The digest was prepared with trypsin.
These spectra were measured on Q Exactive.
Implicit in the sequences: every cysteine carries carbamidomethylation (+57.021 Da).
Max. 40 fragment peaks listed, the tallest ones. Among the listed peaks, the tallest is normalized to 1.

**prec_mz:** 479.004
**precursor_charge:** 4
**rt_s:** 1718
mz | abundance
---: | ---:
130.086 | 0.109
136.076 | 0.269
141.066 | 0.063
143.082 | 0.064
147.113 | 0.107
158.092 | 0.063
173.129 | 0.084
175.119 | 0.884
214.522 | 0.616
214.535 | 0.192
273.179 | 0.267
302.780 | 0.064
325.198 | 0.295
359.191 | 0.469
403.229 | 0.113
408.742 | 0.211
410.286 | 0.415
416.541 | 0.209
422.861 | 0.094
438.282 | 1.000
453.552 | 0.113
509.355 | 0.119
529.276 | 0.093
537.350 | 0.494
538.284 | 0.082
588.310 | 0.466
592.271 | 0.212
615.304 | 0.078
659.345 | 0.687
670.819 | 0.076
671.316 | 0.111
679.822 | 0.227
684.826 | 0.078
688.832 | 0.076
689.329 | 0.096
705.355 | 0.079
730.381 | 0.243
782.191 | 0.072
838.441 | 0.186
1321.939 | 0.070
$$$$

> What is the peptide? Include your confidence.
RPALVEGDSGN[+0.9840]RDTLRR
Estimated confidence: 98%

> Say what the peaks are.
158.092,y1-NH3+
175.119,y1+
273.179,y4++
325.198,b3+
359.191,y9+++
408.742,y6++
410.286,a4+
416.541,y11+++
438.282,b4+
509.355,a5+
529.276,y9-H2O++
537.350,b5+
538.284,y9++
615.304,y11-H2O++
679.822,y12-H2O++
684.826,b13++
688.832,y12++
689.329,y12++ isotope
838.441,b8+